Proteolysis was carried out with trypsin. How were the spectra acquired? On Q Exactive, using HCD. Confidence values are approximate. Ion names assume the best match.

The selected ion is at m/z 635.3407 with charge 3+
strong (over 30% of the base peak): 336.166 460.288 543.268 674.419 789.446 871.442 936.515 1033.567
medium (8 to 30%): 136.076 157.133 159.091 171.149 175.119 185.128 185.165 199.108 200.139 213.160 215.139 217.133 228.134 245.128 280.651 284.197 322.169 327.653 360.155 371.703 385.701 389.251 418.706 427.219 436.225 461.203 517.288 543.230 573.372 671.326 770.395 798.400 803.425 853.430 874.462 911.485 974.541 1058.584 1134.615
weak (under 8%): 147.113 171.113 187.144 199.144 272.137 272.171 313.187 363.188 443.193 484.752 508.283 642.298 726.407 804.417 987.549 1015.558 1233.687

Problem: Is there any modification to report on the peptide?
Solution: No modification to report.

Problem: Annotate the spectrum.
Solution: Y immonium = 136.08; int LA-28 = 157.13; int TP-28 = 171.11; y1 = 175.12; int LA = 185.13; int TL-28 = 187.14; int TP = 199.11; int QV-28 = 200.14; int TL = 215.14; int PF-28 = 217.13; int QV = 228.13; int PF = 245.13; b5^2+ = 272.14; b6-17^2+ = 327.65; b6^2+ = 336.17; int PFD = 360.16; b7^2+ = 385.70; y3 = 389.25; b8-18^2+ = 427.22; b8^2+ = 436.23; y4 = 460.29; int TPFD = 461.20; b9^2+ = 484.75; y9-18^2+ = 508.28; y9^2+ = 517.29; b5 = 543.27; y5 = 573.37; b6 = 671.33; y6 = 674.42; b7 = 770.40; y7 = 789.45; b8-18 = 853.43; b8 = 871.44; y8 = 936.52; y9-18 = 1015.56; y9 = 1033.57; y10 = 1134.62; y11 = 1233.69

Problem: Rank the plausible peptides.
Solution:
#1 KGGYHQVTPFDTLATLR - confident

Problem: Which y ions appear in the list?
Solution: y1, y3, y4, y5, y6, y7, y8, y9, y10 and y11.

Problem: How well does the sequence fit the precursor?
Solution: m/z calculated: 635.3390. Resulting error: +2.7 ppm.

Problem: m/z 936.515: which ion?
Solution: m/z 936.515 is due to y8, that is, the last 8 residues (FDTLATLR), charge 1+.

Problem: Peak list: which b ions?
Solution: b5, b6, b7, b8 and b9.